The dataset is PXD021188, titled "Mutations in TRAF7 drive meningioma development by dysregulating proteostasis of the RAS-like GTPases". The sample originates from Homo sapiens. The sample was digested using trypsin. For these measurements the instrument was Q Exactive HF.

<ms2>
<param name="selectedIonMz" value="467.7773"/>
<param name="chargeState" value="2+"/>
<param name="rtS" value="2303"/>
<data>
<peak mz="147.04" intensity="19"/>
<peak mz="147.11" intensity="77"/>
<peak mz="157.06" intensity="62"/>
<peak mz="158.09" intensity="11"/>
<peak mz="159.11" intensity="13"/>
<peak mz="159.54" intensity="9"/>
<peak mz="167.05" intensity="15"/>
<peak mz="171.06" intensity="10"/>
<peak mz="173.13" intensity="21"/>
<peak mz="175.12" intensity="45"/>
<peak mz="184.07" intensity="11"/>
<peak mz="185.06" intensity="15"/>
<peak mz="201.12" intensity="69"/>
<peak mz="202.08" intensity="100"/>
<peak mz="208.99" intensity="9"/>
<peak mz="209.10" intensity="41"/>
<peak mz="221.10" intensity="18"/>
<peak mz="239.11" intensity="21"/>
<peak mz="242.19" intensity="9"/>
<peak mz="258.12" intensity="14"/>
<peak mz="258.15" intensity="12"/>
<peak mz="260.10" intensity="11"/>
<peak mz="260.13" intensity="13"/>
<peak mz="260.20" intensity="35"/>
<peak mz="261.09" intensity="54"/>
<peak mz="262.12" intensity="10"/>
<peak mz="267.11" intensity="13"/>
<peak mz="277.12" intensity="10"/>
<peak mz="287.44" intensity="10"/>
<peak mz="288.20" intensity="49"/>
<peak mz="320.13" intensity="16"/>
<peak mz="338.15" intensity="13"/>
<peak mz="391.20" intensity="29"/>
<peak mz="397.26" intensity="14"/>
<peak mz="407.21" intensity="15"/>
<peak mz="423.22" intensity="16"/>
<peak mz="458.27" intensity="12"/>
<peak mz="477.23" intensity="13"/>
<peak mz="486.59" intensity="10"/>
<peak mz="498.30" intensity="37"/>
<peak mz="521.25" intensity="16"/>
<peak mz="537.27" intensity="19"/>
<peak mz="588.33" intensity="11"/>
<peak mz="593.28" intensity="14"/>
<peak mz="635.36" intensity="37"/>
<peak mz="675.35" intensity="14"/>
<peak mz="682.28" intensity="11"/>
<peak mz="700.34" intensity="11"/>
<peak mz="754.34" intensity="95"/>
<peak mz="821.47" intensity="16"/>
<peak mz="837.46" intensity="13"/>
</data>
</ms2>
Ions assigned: 147.11 is y1 | 173.13 is a2 | 201.12 is b2 | 260.20 is y2 | 397.26 is y3 | 498.30 is y4 | 635.36 is y5 | 675.35 is b6 | 821.47 is y7
Peptide call: LSVHTHLK
Confidence in the match: almost certain
Formula: C42H71N13O11; Monoisotopic mass: 933.5396 Da; Precursor mass error: +0.5 ppm; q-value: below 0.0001; Protein: WASH complex subunit 4 (WASHC4, Q2M389); Position in protein: 686-693; Organism: Homo sapiens; Precursor neutral mass: 933.540 Da; Order not fixed by the main ion series: none